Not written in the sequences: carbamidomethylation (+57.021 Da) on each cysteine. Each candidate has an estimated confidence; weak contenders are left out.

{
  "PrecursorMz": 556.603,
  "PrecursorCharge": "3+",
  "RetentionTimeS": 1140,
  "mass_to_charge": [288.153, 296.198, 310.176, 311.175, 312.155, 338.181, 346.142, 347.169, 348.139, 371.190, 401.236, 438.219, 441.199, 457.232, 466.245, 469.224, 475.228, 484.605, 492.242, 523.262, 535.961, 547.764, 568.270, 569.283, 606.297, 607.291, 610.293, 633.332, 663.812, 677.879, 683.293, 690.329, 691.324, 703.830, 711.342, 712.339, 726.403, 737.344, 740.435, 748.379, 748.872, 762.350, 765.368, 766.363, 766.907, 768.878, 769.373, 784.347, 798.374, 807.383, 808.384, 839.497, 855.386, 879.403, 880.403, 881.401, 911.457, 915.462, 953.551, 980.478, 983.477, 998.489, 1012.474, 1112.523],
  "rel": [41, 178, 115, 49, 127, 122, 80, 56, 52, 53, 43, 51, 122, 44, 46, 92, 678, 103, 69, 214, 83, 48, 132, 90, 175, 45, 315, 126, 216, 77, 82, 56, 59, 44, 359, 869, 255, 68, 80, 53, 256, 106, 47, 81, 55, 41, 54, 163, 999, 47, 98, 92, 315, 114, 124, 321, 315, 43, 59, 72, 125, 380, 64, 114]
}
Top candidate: MLPDVEKATDTEYR
Confidence in the match: 99%
Calculated mass: 1666.7872 Da
Explained intensity: 36%
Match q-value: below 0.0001
Protein match: histidine kinase (MXAN_4640, Q1D3G7)
Protein positions: 795-808
Observed mass: 1666.787 Da
Interpreted peaks:
y2	338.181
y4	568.270
y5	683.293
y6	784.347
y7	855.386
y8	983.477
y8++	492.242
y9	1112.523
y10++	606.297
y11++	663.812
y12++	712.339
y12+++	475.228
y13++	768.878
y9-H2O++	547.764
y12-NH3++	703.830
int. PDV	312.155
int. PDVE	441.199
y13++ isotope	769.373
Looks chimeric with: ISISTSGGSFR, 2+, precursor 556.29. Ions: b4 401.236, y5 523.262, y6 610.293, y7 711.342, y8 798.374, y9 911.457, y10 998.489

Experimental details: The analysed material came from Myxococcus xanthus DK 1622. Recorded for this sample: strain: DK1622 background; material: cells. enzyme=trypsin. Acquired on Orbitrap Exploris 480 with HCD.